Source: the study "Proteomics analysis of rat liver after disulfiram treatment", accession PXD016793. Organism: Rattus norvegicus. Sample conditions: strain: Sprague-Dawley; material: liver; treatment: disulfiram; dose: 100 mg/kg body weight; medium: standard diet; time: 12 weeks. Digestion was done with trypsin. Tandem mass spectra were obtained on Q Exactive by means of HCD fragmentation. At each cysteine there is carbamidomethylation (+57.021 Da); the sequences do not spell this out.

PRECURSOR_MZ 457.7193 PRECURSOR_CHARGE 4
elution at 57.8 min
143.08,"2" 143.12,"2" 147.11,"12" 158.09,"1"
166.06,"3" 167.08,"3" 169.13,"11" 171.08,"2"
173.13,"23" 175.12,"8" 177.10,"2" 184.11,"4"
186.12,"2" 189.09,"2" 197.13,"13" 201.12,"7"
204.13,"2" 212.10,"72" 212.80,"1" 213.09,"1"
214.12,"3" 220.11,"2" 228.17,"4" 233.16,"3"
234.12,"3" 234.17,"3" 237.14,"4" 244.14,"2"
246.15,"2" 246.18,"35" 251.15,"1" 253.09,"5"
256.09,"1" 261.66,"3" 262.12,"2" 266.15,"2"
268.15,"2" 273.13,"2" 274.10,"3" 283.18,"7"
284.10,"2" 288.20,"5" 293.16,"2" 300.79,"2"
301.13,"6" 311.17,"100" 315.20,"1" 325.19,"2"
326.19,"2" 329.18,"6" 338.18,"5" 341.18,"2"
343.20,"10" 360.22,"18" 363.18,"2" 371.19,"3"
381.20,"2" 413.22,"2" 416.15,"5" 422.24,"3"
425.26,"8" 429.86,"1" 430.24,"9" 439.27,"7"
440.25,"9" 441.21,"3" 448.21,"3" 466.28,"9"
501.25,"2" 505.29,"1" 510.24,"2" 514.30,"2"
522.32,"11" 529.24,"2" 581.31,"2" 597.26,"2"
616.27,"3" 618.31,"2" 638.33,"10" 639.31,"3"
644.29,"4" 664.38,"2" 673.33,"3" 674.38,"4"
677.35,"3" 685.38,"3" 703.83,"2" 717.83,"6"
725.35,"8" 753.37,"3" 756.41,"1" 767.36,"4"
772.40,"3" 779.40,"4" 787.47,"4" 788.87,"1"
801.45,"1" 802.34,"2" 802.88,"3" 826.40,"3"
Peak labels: 147.11 y1 +K | 466.28 y3 +YR | 581.31 y4 +D | 638.33 y5 +G | 725.35 y6 +S | 363.18 y6(2+) | 826.40 y7 +T | 201.12 b2 +SL | 501.25 b4 +YH | 616.27 b5 +D | 173.13 a2
Top candidate: SLYHDITGDTSGDYRK, strong
Monoisotopic mass: 1826.8435 Da; Error: +2.5 ppm; Bond coverage: 9 of 15; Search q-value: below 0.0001